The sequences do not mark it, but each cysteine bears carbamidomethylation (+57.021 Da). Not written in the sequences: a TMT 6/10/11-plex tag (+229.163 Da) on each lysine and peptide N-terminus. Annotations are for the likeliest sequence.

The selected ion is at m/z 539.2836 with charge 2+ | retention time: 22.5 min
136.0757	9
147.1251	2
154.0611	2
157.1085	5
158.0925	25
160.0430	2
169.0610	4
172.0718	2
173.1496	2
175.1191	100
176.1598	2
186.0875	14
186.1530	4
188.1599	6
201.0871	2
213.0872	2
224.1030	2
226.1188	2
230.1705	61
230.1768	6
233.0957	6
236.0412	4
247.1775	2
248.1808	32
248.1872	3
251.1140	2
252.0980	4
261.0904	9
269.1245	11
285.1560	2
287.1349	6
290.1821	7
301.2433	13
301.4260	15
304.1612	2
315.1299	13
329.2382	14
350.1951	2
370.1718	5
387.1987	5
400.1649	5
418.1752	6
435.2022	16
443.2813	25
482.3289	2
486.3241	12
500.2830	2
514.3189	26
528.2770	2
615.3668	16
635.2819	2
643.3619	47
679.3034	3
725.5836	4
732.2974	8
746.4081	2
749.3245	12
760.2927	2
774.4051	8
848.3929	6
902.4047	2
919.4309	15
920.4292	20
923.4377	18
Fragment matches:
y1 +R	175.12
y2 +E	304.16
y3 +M	435.20
y5 +AE	635.28
y6 +N	749.32
b1 +V	329.24
b2 +N	443.28
b3 +A	514.32
b4 +E	643.36
b5 +M	774.41
y1-H2O	157.11
y1-NH3	158.09
y2-NH3	287.13
y3-NH3	418.18
y6-NH3	732.30
a1	301.24
a3	486.32
a4	615.37
a5	746.41
internal NA	186.09
internal AE	201.09
internal EM-CO	233.10
internal EM	261.09
internal NAE	315.13
tag ion	230.17
Sequence: VNAEMER [very strong, 99%]
Modified residues: only the fixed ones | Precursor error: +3.6 ppm | Share of listed intensity explained: 67% | Backbone bonds with an ion: 6 of 6 | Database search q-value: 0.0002 | Measured neutral mass: 1076.553 Da | Order not fixed by the main ion series: none

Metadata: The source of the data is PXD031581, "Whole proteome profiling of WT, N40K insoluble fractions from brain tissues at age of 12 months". organism=Mus musculus. Enzymatic digestion was performed using trypsin. Recorded with HCD fragmentation (instrument: Q Exactive HF).